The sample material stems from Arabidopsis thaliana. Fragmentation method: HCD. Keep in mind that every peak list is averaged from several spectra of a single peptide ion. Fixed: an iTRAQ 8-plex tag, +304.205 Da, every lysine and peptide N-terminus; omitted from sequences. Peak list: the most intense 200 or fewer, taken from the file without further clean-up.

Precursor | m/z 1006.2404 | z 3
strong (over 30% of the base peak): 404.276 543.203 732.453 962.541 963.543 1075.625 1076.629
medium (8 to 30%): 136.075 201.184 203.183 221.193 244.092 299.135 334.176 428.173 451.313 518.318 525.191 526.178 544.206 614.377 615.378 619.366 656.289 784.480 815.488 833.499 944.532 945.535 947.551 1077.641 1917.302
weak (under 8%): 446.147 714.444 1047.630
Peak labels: 451.313 [y1] | 614.377 [y2] | 784.480 [y4] | 947.551 [y5] | 404.276 [b1] | 518.318 [b2] | 619.366 [b3] | 732.453 [b4] | 833.499 [b5] | 962.541 [b6] | 1075.625 [b7] | 714.444 [b4-18] | 815.488 [b5-18] | 944.532 [b6-18] | 1047.630 [a7] | 244.092 [internal NE] | 299.135 [internal PSN] | 334.176 [internal LYG] | 428.173 [internal PSNE] | 446.147 [internal SNED] | 543.203 [internal PSNED] | 656.289 [internal PSNEDL] | 136.075 [Y immonium] | 544.206 [internal PSNED M+1] | 615.378 [y2 M+1] | 945.535 [b6-18 M+1] | 963.543 [b6 M+1] | 1076.629 [b7 M+1] | 1077.641 [b7 M+2]
Best hit: VNTLTELPSNEDLLILYGLYK
Assignment confidence: high
Modified residues: only the fixed ones
Molecular formula: C125[13C]14H226N30[15N]2O41
Calculated mass: 3015.6994 Da
Backbone bonds with an ion: 11 of 20
Protein match: Acyl-CoA-binding domain-containing protein 6 (ACBP6, P57752)
Species: Arabidopsis thaliana